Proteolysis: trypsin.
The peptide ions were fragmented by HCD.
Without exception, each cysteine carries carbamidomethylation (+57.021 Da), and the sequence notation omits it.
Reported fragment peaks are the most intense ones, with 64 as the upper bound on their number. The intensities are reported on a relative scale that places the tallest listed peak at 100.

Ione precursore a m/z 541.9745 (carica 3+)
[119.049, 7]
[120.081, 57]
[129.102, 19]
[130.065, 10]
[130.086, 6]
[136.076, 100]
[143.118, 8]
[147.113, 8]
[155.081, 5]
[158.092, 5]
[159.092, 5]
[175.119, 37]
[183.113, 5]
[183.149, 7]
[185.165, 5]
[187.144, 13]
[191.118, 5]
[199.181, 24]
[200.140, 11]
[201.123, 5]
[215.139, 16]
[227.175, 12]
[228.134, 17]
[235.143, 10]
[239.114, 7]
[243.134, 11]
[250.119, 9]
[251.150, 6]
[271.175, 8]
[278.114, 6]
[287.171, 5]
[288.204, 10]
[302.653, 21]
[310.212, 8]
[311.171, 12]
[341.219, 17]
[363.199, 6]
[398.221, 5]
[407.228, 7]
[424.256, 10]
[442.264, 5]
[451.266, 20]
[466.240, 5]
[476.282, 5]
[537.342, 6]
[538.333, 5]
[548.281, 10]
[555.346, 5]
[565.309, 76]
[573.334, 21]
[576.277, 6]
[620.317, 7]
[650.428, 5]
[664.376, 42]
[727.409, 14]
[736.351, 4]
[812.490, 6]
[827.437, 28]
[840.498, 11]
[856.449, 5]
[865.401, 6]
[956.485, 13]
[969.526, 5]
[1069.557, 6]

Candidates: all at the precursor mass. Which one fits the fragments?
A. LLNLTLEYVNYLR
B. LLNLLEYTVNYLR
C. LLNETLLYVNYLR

Selected: A, LLNLTLEYVNYLR. How many b and y ions match? 11 for A, 7 for B and 8 for C.

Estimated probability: 98%
Explained peaks:
  175.119 y1
  288.204 y2
  451.266 y3
  565.309 y4
  664.376 y5
  827.437 y6
  956.485 y7
  1069.557 y8
  227.175 b2
  341.219 b3
  555.346 b5
  158.092 y1-17
  271.175 y2-17
  548.281 y4-17
  537.342 b5-18
  650.428 b6-18
  199.181 a2
  187.144 int(LT-28)
  200.140 int(LN-28)
  215.139 int(LT)
  228.134 int(LN)
  243.134 int(LE)
  250.119 int(NY-28)
  278.114 int(NY)
  442.264 int(LNLT)
  136.076 imm Y